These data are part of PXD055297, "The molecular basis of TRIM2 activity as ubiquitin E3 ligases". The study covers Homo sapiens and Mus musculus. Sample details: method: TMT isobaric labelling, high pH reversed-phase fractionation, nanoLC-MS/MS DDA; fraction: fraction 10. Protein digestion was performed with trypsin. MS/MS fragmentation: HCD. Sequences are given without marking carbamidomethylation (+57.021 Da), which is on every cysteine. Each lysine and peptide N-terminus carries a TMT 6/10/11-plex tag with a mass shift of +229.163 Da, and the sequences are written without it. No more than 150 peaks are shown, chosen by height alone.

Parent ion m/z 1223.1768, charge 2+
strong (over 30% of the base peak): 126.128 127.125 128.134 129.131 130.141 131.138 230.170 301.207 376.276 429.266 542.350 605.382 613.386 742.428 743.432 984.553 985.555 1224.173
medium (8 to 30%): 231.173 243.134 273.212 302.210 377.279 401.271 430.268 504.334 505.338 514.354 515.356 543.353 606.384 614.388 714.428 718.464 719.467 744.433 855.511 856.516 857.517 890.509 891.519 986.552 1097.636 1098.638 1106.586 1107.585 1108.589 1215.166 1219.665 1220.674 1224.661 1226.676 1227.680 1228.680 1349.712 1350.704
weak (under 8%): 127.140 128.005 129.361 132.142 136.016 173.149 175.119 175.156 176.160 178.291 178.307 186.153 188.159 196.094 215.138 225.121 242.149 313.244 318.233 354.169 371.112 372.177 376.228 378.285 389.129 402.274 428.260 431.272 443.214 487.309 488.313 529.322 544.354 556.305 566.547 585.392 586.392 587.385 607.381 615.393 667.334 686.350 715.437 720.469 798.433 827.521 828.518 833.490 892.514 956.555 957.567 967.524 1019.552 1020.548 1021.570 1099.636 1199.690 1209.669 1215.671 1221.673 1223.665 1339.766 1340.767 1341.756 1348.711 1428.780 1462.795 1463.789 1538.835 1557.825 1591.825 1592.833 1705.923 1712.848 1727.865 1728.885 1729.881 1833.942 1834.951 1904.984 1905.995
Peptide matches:
#1 AQLAELELELSEGDITQK: 99%
Chemical formula: C101[13C]8H183N23[15N]2O37
Theoretical neutral mass: 2444.3416 Da
Precursor mass error: -1.0 ppm
Matched intensity: 77%
Cleavages seen: 17 of 17
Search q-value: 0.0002
Measured neutral mass: 2444.339 Da
Labelled peaks: 376.276 is y1 +K | 504.334 is y2 +Q | 605.382 is y3 +T | 718.464 is y4 +I | 833.490 is y5 +D | 890.509 is y6 +G | 1019.552 is y7 +E | 1106.586 is y8 +S | 1219.665 is y9 +L | 1348.711 is y10 +E | 301.207 is b1 +A | 429.266 is b2 +Q | 542.350 is b3 +L | 613.386 is b4 +A | 742.428 is b5 +E | 855.511 is b6 +L | 984.553 is b7 +E | 1097.636 is b8 +L | 1226.676 is b9 +E | 1339.766 is b10 +L | 1727.865 is b14 | 487.309 is y2-17 | 967.524 is b7-17 | 1209.669 is b9-17 | 273.212 is a1 | 401.271 is a2 | 514.354 is a3 | 585.392 is a4 | 714.428 is a5 | 827.521 is a6 | 956.555 is a7 | 215.138 is IT internal | 225.121 is EL-18 internal | 242.149 is QL internal | 243.134 is EL internal | 372.177 is ELE internal | 389.129 is SEGD internal | 443.214 is AELE internal | 230.170 is whole tag | 126.128 is reporter ion | 127.125 is reporter ion | 128.134 is reporter ion | 129.131 is reporter ion | 130.141 is reporter ion | 131.138 is reporter ion | 132.142 is reporter ion M+1 | 231.173 is whole tag M+1 | 302.210 is b1 M+1 | 377.279 is y1 M+1 | 378.285 is y1 M+2 | 402.274 is a2 M+1 | 430.268 is b2 M+1 | 431.272 is b2 M+2 | 488.313 is y2-17 M+1 | 505.338 is y2 M+1 | 515.356 is a3 M+1 | 543.353 is b3 M+1 | 544.354 is b3 M+2 | 586.392 is a4 M+1 | 606.384 is y3 M+1 | 614.388 is b4 M+1 | 615.393 is b4 M+2 | 715.437 is a5 M+1 | 719.467 is y4 M+1 | 720.469 is y4 M+2 | 743.432 is b5 M+1 | 744.433 is b5 M+2 | 828.518 is a6 M+1 | 856.516 is b6 M+1 | 857.517 is b6 M+2 | 891.519 is y6 M+1 | 892.514 is y6 M+2 | 957.567 is a7 M+1 | 1098.638 is b8 M+1 | 1099.636 is b8 M+2 | 1107.585 is y8 M+1 | 1108.589 is y8 M+2